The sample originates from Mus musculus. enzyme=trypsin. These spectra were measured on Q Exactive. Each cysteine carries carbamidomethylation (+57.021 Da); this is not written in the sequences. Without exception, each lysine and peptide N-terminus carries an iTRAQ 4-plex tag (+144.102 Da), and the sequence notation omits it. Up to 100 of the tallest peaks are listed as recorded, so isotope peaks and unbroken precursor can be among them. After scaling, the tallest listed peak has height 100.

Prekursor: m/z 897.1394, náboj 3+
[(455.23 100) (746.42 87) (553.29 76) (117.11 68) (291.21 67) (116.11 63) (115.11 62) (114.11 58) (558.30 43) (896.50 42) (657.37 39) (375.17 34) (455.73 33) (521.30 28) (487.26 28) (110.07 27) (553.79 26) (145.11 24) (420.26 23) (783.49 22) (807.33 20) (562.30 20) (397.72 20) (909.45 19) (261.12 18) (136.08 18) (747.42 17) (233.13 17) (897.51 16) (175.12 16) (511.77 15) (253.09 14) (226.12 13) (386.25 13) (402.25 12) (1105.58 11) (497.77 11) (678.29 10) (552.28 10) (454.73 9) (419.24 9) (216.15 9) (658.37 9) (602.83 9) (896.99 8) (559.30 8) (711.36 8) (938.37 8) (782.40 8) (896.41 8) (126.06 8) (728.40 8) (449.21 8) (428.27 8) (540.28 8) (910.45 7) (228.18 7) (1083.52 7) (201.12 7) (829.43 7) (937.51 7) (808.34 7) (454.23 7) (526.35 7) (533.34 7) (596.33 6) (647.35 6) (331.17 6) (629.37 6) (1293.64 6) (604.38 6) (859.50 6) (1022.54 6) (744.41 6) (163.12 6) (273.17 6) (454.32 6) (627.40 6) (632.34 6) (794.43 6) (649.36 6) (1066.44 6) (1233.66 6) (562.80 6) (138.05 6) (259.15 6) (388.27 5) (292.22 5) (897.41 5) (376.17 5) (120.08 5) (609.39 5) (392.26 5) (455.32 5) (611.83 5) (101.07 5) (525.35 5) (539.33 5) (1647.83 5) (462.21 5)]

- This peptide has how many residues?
  Number of residues: 21.

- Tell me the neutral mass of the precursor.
  Subtract 1.00728 from the m/z and multiply the result by 3: 2688.396 Da.

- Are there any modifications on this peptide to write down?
  No, there is none to report.

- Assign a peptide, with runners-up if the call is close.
  NLDAVHDITVAYPYNIPQTEK
Probability: 99%
Not ruled out: none close

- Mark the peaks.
  immonium Q 101.07; immonium H 110.07; reporter 114.11; reporter 115.11; reporter 116.11; reporter 117.11; immonium Y 136.08; intact tag 145.11; internal TV 201.12; internal PQ 226.12; internal YP-CO 233.13; internal HD 253.09; b(1) 259.15; internal YP 261.12; y(1) 291.21; y(1) M+1 292.22; internal PYN 375.17; internal PYN M+1 376.17; b(6)^2 397.72; y(2)-H2O 402.25; y(2) 420.26; b(7)^2 455.23; b(7)^2 M+1 455.73; b(3) 487.26; b(8)^2 511.77; y(3) 521.30; b(9)-H2O^2 553.29; b(9)-H2O^2 M+1 553.79; b(4) 558.30; b(4) M+1 559.30; b(9)^2 562.30; b(9)^2 M+1 562.80; b(10)-H2O^2 602.83; b(10)^2 611.83; a(5) 629.37; y(4)-NH3 632.34; b(11)^2 647.35; y(4) 649.36; b(5) 657.37; b(5) M+1 658.37; y(5)-H2O 728.40; y(5) 746.42; y(5) M+1 747.42; b(6) 794.43; y(6) 859.50; b(7) 909.45; b(7) M+1 910.45; b(8) 1022.54; b(9)-H2O 1105.58; y(9) 1233.66

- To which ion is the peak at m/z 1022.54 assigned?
  m/z 1022.54 is due to b(8), that is, the first 8 residues (NLDAVHDI), charge 1+.

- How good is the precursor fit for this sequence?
  theoretical_mz=897.1407; error=-1.4 ppm.